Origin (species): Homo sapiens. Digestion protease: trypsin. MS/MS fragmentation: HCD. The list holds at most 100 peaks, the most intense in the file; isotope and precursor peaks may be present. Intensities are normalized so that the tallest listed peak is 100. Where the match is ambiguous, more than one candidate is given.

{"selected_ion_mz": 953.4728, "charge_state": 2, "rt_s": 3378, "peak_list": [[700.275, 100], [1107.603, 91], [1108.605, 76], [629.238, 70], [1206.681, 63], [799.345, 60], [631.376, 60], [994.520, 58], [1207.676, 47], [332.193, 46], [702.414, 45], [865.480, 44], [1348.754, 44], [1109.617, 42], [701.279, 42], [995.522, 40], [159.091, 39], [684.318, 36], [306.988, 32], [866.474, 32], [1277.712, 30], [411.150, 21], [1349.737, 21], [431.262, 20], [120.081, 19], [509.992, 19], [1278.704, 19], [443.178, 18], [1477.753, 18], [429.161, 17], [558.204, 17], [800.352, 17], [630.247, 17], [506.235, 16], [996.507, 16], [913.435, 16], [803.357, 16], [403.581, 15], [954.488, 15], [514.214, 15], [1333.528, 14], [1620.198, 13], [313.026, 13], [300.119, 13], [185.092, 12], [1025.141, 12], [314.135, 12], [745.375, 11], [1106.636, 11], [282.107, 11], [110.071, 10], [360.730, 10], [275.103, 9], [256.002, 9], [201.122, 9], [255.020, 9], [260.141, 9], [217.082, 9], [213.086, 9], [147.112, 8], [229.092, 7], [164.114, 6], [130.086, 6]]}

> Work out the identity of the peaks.
- y1 +K, 147.112
- y3 +GQ, 332.193
- y4 +V, 431.262
- y6 +SL, 631.376
- y7 +A, 702.414
- y8 +Y, 865.480
- y9 +Q[Deamidated], 994.520
- y10 +L, 1107.603
- y11 +V, 1206.681
- y12 +A, 1277.712
- y13 +A, 1348.754
- b2 +DP, 213.086
- b3 +S, 300.119
- b4 +E, 429.161
- b5 +E, 558.204
- b6 +A, 629.238
- b7 +A, 700.275
- b8 +V, 799.345
- y1-NH3, 130.086
- b3-H2O, 282.107
- b4-H2O, 411.150
- a2, 185.092
- SL internal, 201.122
- SE internal, 217.082
- PSE internal, 314.135
- PSEE internal, 443.178
- PSEEA internal, 514.214
- b6+i, 630.247
- b7+i, 701.279
- b8+i, 800.352
- y9+i, 995.522
- y10+i, 1108.605
- y10+2i, 1109.617
- y11+i, 1207.676

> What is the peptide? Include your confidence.
1) DPSEEAAVLQ[Deamidated]YASLVGQK, probability 99%

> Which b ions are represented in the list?
b2, b3, b4, b5, b6, b7 and b8.